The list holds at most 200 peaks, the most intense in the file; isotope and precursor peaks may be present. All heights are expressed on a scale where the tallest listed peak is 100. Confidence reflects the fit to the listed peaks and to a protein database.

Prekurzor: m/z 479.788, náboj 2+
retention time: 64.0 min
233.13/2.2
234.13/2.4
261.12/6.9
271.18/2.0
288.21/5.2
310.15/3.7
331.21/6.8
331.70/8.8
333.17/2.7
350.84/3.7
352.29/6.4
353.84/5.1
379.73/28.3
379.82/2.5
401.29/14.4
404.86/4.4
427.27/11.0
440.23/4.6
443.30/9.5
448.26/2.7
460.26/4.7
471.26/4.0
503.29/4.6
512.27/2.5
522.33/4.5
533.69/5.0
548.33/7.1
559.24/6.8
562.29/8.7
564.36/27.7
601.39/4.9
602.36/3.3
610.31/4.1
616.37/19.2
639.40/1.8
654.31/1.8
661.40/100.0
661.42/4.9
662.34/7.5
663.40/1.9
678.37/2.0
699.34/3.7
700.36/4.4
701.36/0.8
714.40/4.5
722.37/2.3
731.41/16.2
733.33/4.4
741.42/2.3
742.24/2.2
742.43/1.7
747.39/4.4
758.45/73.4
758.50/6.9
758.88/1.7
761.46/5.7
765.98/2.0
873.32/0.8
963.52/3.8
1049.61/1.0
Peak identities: 271.18 y2-NH3, 331.21 y5++, 379.73 y6++, 401.29 y3, 471.26 internal LPPY, 564.36 y4, 661.40 y5, 741.42 y6-NH3, 742.43 y6-NH3 13C, 758.45 y6
Possible peptides:
1. SLPPYIIR	95%
Calculated monoisotopic mass: 957.5648 Da; Share of listed intensity explained: 52%; Protein match: Single-stranded TG1-3 DNA-binding protein (tcg1, Q9HEQ9); Residues: 240-247; Organism: Schizosaccharomyces pombe; Residues whose order the peaks leave open: S1-L2, I6-R8

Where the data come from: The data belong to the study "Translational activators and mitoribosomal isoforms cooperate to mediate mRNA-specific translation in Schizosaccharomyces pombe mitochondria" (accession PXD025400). Sample from Schizosaccharomyces pombe 927. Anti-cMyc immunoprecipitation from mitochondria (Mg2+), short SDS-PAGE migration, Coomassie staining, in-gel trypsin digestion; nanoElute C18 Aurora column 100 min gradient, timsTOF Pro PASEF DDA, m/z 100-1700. The sample: material: mitochondria; extract: anti-cMyc immunoprecipitate. Digestion protease: trypsin. The mass spectrometer used for acquisition was timsTOF Pro.